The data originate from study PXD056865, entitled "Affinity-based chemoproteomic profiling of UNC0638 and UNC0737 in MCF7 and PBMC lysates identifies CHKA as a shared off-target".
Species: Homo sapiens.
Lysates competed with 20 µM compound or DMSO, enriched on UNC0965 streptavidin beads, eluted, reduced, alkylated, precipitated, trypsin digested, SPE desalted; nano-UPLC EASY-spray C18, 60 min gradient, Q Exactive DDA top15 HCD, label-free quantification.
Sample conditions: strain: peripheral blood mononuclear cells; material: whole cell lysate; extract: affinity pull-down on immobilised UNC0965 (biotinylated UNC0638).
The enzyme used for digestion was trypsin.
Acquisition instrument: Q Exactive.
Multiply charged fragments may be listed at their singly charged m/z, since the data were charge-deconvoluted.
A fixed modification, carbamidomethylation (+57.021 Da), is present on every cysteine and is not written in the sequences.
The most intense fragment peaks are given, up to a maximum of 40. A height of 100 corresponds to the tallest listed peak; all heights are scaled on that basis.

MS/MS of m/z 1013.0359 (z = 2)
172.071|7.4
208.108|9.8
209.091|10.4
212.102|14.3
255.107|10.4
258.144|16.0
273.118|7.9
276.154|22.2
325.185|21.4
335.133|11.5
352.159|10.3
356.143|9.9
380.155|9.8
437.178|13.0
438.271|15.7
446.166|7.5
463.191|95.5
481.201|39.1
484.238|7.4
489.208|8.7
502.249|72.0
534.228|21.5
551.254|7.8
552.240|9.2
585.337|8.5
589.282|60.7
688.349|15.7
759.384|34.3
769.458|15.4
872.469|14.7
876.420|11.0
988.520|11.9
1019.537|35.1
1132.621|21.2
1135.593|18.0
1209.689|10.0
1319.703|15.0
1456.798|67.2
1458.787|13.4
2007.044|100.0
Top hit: QPGNTAPNLIFLAVSPEEK
Probability: 99%
Molecular formula: C91H145N23O29
Calculated mass: 2024.0579 Da
Explained intensity: 66%
Organism: Homo sapiens
Neutral mass: 2024.057 Da
Interpreted peaks: internal GN at 172.071, b2-H2O at 208.108, b2-NH3 at 209.091, internal PN at 212.102, internal GNT-H2O at 255.107, y2-H2O at 258.144, internal GNT at 273.118, y2 at 276.154, internal PNL at 325.185, internal PEE at 356.143, b4-NH3 at 380.155, internal PNLI at 438.271, b5-NH3 at 481.201, y4-H2O at 484.238, y4 at 502.249, b6-H2O at 551.254, b6-NH3 at 552.240, internal PNLIF at 585.337, y5 at 589.282, y6 at 688.349, y7 at 759.384, y8 at 872.469, b9-NH3 at 876.420, b10-H2O at 988.520, y9 at 1019.537, y10 at 1132.621, b11-H2O at 1135.593, b13-H2O at 1319.703, y13 at 1456.798